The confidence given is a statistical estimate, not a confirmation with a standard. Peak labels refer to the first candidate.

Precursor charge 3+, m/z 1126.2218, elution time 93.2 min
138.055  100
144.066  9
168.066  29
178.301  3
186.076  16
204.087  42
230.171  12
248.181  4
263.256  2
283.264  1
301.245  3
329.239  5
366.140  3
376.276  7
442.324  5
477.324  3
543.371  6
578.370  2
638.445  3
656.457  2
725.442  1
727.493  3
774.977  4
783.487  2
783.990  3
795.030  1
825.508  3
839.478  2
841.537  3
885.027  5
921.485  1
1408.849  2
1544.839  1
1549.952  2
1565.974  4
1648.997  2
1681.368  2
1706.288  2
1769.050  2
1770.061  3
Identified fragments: 376.276 y1 | 477.324 y2 | 578.370 y3 | 725.442 y4 | 839.478 y5 | 329.239 b1 | 442.324 b2 | 543.371 b3 | 656.457 b4 | 727.493 b5 | 841.537 b6 | 638.445 b4-H2O | 301.245 a1 | 138.055 HexNAc fragment | 144.066 HexNAc fragment | 168.066 HexNAc-2H2O | 186.076 HexNAc-H2O | 204.087 HexNAc | 366.140 HexHexNAc | 783.487 Y0(2+) | 885.027 Y1(2+) | 1565.974 Y0 | 1769.050 Y1 | 230.171 tag ion | 783.990 Y0(2+) iso1 | 1770.061 Y1 iso1
Top hit: (+229.16)-VLTLANFTTK(+229.16), glycosylated (about 1810 Da of glycan, composition uncertain), taking the precursor as the M+1 isotope peak (90%)
Precursor neutral mass: 3375.644 Da

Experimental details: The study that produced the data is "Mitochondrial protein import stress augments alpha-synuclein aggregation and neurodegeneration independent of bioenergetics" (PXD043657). The analysed material came from Mus musculus. Conditions of this sample: material: spinal cord, Triton X-100 insoluble fraction; extract: 0.5% Triton X-100 insoluble fraction. The proteins underwent trypsin digestion. MS instrument: Orbitrap Fusion Lumos.